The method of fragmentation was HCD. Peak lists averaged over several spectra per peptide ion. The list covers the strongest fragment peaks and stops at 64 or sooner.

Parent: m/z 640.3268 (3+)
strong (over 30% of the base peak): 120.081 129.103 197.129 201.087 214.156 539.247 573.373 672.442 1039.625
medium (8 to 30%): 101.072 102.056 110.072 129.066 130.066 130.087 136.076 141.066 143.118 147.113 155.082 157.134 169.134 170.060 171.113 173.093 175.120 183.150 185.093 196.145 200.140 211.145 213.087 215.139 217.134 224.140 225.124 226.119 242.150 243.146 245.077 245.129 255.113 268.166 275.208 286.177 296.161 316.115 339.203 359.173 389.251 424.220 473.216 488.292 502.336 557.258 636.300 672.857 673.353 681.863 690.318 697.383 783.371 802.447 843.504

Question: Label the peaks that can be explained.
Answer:
ion	m/z
y(1)-H2O	129.103
immonium F	120.081
b(5)-H2O	539.247
y(5)	573.373
a(2)	214.156
y(6)	672.442
int(AE)	201.087
int(AE-CO)	173.093
y(3)	389.251
int(PF-CO)	217.134
int(NK)	243.146
y(1)	147.113
b(2)-H2O	224.140
b(2)	242.150
int(AED)	316.115
y(11)²⁺	681.863
y(2)	275.208
int(PFN)	359.173
immonium E	102.056
y(4)	502.336
int(PF)	245.129
b(3)-NH3	296.161
b(6)-H2O	636.300
y(1)-NH3	130.087
b(4)-H2O	424.220
a(1)	101.072
int(PFNN)	473.216
y(11)-NH3²⁺	673.353
b(2)-NH3	225.124
b(7)-H2O	783.371
b(5)	557.258
int(ED)	245.077
int(VA)	171.113
int(DP-CO)	185.093
int(VA-CO)	143.118
int(DP)	213.087

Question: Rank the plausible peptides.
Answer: {"QLAEDPFNNW(diox)VALNKK": "near certain"}

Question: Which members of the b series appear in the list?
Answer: b2 and b5.

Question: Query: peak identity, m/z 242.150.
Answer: The signal at m/z 242.150 corresponds to b(2), namely the first 2 residues (QL), charge 1+.

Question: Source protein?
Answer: Small ribosomal subunit protein bS1 (rpsA, P0AG67), residues 435 to 450.